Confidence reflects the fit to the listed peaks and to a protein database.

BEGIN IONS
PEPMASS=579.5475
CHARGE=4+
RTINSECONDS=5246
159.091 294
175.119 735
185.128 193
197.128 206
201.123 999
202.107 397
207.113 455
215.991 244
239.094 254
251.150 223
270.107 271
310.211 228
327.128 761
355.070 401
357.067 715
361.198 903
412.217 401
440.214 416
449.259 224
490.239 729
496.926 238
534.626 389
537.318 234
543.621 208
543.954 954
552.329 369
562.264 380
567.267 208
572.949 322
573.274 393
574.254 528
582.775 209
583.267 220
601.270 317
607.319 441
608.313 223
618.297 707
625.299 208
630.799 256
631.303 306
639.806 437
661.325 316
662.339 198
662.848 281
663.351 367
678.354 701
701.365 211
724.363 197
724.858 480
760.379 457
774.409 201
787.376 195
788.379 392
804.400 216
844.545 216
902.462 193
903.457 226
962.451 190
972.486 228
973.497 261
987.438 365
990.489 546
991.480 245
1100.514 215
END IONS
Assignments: 562.264 [y4]; 661.325 [y5 +V]; 774.409 [y6 +L]; 903.457 [y7 +E]; 990.489 [y8 +S]; 251.150 [b2 +LH]; 607.319 [b5 +LNE]; 678.354 [b6 +A]; 663.351 [b12(2+)]; 972.486 [y8-H2O]; 973.497 [y8-H2O M+1]
Best hit: LHLNEAVSFSNLSELVDYHK, probability 0.90
PTMs: none
Error: +0.7 ppm
Bonds covered: 8 of 19
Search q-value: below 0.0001
Protein match: Protein-tyrosine kinase 6 (Ptk6, Q64434)
Neutral mass: 2314.161 Da
Residues the ladder does not order: L1-H2, L3-E5, V7-L12, D17-K20

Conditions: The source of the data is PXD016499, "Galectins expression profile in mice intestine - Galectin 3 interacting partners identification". Source species: Mus musculus. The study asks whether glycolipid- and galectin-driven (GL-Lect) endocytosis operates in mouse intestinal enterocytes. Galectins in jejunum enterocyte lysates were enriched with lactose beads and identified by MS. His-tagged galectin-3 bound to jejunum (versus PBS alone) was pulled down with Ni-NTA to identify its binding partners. Sample conditions: strain: C57BL/6; material: jejunum enterocytes. Protease for the digest: trypsin. Fragmentation type: HCD.